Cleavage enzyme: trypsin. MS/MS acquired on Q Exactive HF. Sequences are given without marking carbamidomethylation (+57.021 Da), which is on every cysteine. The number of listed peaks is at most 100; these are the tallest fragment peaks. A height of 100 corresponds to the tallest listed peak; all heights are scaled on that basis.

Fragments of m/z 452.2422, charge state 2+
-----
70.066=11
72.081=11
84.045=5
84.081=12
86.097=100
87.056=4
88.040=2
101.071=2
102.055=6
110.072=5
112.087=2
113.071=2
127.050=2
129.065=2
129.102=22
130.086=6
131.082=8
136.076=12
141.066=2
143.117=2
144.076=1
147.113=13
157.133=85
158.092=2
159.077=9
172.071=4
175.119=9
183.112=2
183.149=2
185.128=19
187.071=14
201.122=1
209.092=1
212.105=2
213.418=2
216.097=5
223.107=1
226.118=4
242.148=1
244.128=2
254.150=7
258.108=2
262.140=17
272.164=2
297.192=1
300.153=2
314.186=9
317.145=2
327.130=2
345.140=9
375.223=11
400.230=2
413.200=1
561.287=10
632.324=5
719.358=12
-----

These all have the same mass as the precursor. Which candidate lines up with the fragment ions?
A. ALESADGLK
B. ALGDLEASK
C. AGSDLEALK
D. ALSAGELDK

Choice D, ALSAGELDK. For the b and y ions, the match counts are 3 for A, 4 for B, 3 for C and 8 for D.

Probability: 99%
Interpreted peaks: imm. E-H2O (84.045) | imm. K-NH3 (84.081) | imm. L/I (86.097) | imm. D (88.040) | int(AG-CO) (101.071) | imm. E (102.055) | int(AG) (129.065) | y1-H2O (129.102) | y1-NH3 (130.086) | int(SA-CO) (131.082) | int(SA-H2O) (141.066) | y1 (147.113) | a2 (157.133) | int(SA) (159.077) | int(LS-H2O) (183.112) | b2 (185.128) | int(GE) (187.071) | int(LS) (201.122) | int(SAG) (216.097) | y2-H2O (244.128) | b3-H2O (254.150) | int(AGE) (258.108) | y2 (262.140) | b3 (272.164) | int(GEL) (300.153) | int(SAGE) (345.140) | y3 (375.223) | y5 (561.287) | y6 (632.324) | y7 (719.358)